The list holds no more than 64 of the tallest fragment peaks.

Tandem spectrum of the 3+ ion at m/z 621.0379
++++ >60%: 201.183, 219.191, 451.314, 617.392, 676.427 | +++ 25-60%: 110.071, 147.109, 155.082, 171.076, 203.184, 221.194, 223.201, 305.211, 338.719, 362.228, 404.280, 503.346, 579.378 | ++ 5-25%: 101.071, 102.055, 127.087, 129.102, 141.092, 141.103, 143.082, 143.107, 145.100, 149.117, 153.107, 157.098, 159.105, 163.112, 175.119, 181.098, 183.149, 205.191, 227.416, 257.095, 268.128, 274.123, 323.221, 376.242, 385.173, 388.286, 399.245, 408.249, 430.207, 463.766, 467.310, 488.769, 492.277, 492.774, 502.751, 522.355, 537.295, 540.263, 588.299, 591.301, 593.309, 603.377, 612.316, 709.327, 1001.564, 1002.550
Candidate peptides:
#1 [iTRAQ8plex]-VVNPTEGALPGAK[iTRAQ8plex]: confident
Mods: an iTRAQ 8-plex tag on the N-terminus and an iTRAQ 8-plex tag on K13
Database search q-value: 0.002
Measured neutral mass: 1860.092 Da
Stretches of unproven order: P4-G7, A8-L9
Peaks accounted for:
| m/z | ion |
|---|---|
| 102.06 | imm. E |
| 305.21 | whole tag |
| 338.72 | y4^2 |
| 385.17 | internal PTEG |
| 404.28 | b1 |
| 451.31 | y1 |
| 503.35 | b2 |
| 522.36 | y2 |
| 579.38 | y3 |
| 617.39 | b3 |
| 676.43 | y4 |
| 1001.56 | b7 |

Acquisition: The sample was prepared from Capra hircus. The sample: strain: Anhui white goat; material: ovary; itraq mix: prepubertal and pubertal ovaries. The protease used was trypsin. The instrument was Q Exactive HF.